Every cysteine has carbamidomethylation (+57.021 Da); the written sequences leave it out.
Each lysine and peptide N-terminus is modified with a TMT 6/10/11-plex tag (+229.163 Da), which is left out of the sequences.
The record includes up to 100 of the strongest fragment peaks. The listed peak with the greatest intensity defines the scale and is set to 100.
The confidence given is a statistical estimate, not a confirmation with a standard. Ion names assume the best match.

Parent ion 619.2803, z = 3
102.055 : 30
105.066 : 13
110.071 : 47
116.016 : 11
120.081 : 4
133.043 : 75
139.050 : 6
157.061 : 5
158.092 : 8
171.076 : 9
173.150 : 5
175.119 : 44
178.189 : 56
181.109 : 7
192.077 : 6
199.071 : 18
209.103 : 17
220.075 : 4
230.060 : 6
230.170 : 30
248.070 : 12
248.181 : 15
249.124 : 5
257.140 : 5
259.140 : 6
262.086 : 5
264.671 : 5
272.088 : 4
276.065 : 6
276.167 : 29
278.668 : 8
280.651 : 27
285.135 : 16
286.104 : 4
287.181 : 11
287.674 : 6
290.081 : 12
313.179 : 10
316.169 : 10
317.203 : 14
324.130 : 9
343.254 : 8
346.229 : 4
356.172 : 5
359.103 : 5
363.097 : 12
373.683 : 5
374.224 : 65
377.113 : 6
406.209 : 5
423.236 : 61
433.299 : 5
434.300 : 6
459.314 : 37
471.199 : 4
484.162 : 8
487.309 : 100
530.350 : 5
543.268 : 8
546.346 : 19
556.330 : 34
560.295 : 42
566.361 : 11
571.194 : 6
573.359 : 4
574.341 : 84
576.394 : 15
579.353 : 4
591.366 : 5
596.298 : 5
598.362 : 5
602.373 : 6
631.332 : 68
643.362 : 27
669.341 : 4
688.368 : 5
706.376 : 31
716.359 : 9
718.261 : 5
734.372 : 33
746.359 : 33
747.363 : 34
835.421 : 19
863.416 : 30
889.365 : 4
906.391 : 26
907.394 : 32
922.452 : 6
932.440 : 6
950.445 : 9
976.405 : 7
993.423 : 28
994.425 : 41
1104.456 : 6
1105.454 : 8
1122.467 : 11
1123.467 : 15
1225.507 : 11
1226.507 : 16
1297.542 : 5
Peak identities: 102.055: immonium E, 110.071: immonium H, 120.081: immonium F, 133.043: immonium C(cam), 158.092: y1-NH3+, 175.119: y1+, 181.109: internal-AH-CO, 209.103: internal-AH, 220.075: internal-SC-CO, 230.060: internal-SC-H2O, 230.170: whole tag, 248.070: internal-SC, 249.124: internal-FT, 257.140: internal-HF-CO, 259.140: y2-NH3+, 262.086: internal-CE-CO, 276.065: internal-CD, 276.167: y2+, 280.651: y4++, 285.135: internal-HF, 290.081: internal-CE, 316.169: y5++, 317.203: b1+, 324.130: internal-DAH, 346.229: a2+, 356.172: internal-AHF, 359.103: internal-SCE-H2O, 363.097: internal-SCD, 373.683: y6++, 374.224: b2+, 377.113: internal-SCE, 406.209: y3-NH3+, 423.236: y3+, 459.314: a3+, 471.199: internal-DAHF, 484.162: internal-CDAH, 487.309: b3+, 543.268: y4-NH3+, 546.346: a4+, 556.330: b4-H2O+, 560.295: y4+, 574.341: b4+, 631.332: y5+, 706.376: a5+, 716.359: b5-H2O+, 734.372: b5+, 746.359: y6+, 835.421: a6+, 863.416: b6+, 889.365: y7-NH3+, 906.391: y7+, 922.452: a7+, 932.440: b7-H2O+, 950.445: b7+, 976.405: y8-NH3+, 993.423: y8+, 1104.456: y9-H2O+, 1105.454: y9-H2O+ iso1, 1122.467: y9+, 1123.467: y9+ iso1, 1225.507: b9+, 1226.507: b9+ iso1
Top candidate: SGLSCESCDAHFTR
How sure: near certain, 99%
Close rivals: none found
Mods: only the fixed ones; Chemical formula: C72[13C]4H119N22[15N]O27S2; Calculated monoisotopic mass: 1854.8192 Da; Mass error: -0.1 ppm; Explained intensity: 75%; Cleavages seen: 13 of 13; From protein: Basement membrane-specific heparan sulfate proteoglycan core protein (HSPG2, P98160); Organism: Homo sapiens; Precursor neutral mass: 1854.819 Da

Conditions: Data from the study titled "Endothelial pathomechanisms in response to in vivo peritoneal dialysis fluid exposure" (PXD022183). The analysed material came from Homo sapiens. Peptides were produced with trypsin as the protease. Instrument: Q Exactive (fragmentation by HCD).